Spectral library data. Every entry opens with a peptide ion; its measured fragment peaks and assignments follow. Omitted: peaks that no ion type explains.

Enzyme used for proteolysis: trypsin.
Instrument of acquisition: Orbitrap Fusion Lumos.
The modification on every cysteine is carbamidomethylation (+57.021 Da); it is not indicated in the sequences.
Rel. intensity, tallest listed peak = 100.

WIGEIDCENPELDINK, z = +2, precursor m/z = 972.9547
(272.176, 100) a2
(828.448, 59) y7
(455.215, 43) internal PELD
(261.156, 25) y2
(489.268, 20) y4
(300.166, 20) b2
(227.102, 18) internal PE
(602.352, 18) y5
(942.486, 17) y8
(1346.588, 15) y11
(1231.567, 14) y10
(374.240, 13) y3
(568.301, 12) internal PELDI
(1645.748, 11) y14
(357.194, 9) b3
(1459.680, 9) y12
(519.148, 9) internal DCEN
(244.130, 8) y2-NH3
(811.414, 8) y7-NH3
(1071.533, 8) y9
(276.064, 8) internal DC
(404.124, 8) internal CEN
(810.437, 7) y7-H2O
(201.124, 7) internal ID-CO
(486.234, 6) b4
(229.119, 6) internal ID
(290.083, 6) internal CE
(415.184, 5) internal GEID
(199.107, 5) internal PE-CO
(341.147, 5) internal ENP
(212.103, 5) internal NP
(731.386, 5) y6
(405.107, 5) internal DCE
(209.092, 5) internal PE-H2O
(925.472, 5) y8-NH3
(171.113, 4) internal IG
Probability correct: 99%